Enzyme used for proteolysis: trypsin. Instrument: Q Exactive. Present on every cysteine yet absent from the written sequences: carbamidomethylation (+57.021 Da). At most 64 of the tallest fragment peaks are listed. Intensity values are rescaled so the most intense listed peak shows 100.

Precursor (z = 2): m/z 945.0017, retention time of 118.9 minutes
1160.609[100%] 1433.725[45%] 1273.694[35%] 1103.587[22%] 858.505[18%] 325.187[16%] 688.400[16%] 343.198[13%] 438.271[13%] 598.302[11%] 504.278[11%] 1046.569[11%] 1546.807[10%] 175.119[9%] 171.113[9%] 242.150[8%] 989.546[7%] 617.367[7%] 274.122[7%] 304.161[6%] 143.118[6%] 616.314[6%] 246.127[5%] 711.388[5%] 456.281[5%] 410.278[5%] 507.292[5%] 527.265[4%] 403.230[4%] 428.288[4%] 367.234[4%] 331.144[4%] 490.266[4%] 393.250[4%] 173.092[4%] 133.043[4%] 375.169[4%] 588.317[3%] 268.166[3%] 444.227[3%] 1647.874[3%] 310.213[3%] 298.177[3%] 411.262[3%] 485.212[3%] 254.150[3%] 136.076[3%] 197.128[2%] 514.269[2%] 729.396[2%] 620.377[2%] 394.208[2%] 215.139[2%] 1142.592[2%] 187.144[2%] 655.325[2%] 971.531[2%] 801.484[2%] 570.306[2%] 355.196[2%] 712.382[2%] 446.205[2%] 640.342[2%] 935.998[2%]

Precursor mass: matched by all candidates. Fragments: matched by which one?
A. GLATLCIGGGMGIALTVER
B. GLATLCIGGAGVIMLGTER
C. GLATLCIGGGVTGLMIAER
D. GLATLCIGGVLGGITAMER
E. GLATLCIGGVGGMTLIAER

Option A: GLATLCIGGGMGIALTVER. Number of matched b and y ions: 21 for A, 15 for B, 16 for C, 15 for D and 15 for E.

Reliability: almost certain
Peak assignments: 175.119 (y1); 304.161 (y2); 403.230 (y3); 504.278 (y4); 617.367 (y5); 688.400 (y6); 801.484 (y7); 858.505 (y8); 989.546 (y9); 1046.569 (y10); 1103.587 (y11); 1160.609 (y12); 1273.694 (y13); 1433.725 (y14); 1546.807 (y15); 171.113 (b2); 242.150 (b3); 343.198 (b4); 456.281 (b5); 616.314 (b6); 729.396 (b7); 971.531 (y9-H2O); 1142.592 (y12-H2O); 325.187 (b4-H2O); 438.271 (b5-H2O); 598.302 (b6-H2O); 711.388 (b7-H2O); 143.118 (a2); 428.288 (a5); 588.317 (a6); 935.998 (prec-H2O 2+); 173.092 (int(AT)); 187.144 (int(TL-CO)); 197.128 (int(TL-H2O)); 215.139 (int(TL)); 246.127 (int(LC-CO)); 274.122 (int(LC)); 331.144 (int(CIG)); 375.169 (int(TLC)); 444.227 (int(LCIG)); 446.205 (int(ATLC)); 133.043 (imm(C(cam)))